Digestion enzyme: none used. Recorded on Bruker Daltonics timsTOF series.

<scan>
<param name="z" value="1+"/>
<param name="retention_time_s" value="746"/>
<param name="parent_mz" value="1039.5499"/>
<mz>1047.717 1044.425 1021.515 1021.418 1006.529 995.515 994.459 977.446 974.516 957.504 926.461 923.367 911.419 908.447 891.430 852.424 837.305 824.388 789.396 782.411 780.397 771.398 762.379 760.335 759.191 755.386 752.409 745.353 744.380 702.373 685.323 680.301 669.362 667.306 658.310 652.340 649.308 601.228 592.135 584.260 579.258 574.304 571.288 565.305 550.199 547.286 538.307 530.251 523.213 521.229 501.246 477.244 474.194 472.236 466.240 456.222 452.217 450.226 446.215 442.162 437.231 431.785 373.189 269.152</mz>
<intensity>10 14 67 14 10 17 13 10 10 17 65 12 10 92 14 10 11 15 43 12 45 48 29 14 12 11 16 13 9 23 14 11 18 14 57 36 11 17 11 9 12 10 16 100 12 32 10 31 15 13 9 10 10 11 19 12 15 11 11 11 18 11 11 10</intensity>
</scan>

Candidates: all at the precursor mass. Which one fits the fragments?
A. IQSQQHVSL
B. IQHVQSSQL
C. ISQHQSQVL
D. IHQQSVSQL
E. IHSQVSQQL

(E)

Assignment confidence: 0.99
Interpreted peaks: b5 at 565.31 | b8 at 908.45 | p-H2O at 1021.52 | y8 at 926.46 | y7-H2O at 771.40 | b7 at 780.40 | y7 at 789.40 | b6 at 652.34 | b5-H2O at 547.29 | b7-H2O at 762.38 | y6 at 702.37 | b4 at 466.24 | a7 at 752.41 | HSQV internal at 452.22 | b8-NH3 at 891.43 | y5 at 574.30